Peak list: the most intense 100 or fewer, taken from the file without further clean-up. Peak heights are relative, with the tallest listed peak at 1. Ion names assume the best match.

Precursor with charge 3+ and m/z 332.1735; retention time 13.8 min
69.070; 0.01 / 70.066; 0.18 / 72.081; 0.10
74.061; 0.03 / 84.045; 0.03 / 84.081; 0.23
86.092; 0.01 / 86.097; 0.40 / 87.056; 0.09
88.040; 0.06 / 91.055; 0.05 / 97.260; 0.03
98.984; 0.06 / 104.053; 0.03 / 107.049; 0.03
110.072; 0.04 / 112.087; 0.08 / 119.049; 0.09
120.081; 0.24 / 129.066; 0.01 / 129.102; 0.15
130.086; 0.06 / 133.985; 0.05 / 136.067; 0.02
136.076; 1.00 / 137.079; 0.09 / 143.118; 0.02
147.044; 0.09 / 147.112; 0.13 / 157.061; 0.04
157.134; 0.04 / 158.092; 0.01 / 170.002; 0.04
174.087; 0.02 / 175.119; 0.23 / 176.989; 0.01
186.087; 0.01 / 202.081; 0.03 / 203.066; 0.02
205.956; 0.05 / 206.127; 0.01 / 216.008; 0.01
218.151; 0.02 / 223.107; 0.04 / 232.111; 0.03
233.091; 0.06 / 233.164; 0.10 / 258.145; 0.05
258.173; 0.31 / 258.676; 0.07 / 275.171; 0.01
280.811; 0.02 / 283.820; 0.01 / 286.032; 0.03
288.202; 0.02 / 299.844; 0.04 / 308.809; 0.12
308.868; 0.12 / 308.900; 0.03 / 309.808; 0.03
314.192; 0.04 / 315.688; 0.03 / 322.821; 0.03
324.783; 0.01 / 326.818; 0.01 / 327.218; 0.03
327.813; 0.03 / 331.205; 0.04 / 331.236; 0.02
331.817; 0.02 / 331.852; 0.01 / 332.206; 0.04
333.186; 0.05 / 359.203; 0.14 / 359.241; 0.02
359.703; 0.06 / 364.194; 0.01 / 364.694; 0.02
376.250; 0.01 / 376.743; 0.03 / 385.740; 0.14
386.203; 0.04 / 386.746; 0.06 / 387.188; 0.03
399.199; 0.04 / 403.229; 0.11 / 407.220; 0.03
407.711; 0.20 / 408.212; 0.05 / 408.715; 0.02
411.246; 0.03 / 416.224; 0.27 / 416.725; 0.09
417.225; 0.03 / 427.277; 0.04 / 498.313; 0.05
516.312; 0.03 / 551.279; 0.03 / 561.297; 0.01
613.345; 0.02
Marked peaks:
86.097 → immonium L/I
87.056 → immonium N
88.040 → immonium D
112.087 → immonium R-NH3
136.076 → immonium Y
137.079 → immonium Y 13C
158.092 → y1-NH3
174.087 → internal-NS-CO
175.119 → y1
202.081 → internal-NS
203.066 → internal-SD
258.173 → y4++
258.676 → y4++ 13C
314.192 → y2-NH3
315.688 → y5++
359.203 → y6++
359.703 → y6++ 13C
387.188 → internal-SDAL
407.220 → y7-H2O++
407.711 → y7-NH3++
408.212 → y7-NH3++ 13C
408.715 → y7-NH3++ 13C2
416.224 → y7++
416.725 → y7++ 13C
417.225 → y7++ 13C2
427.277 → y3-NH3
498.313 → y4-NH3
613.345 → y5-NH3
Ranking:
1) YNSDALRR (prob. 99%)
Calculated monoisotopic mass: 993.4992 Da | Error: -0.5 ppm | Matched intensity: 50% | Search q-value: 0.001 | Neutral mass: 993.499 Da

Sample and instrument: The proteins had been digested by trypsin. Fragment ions were generated by HCD.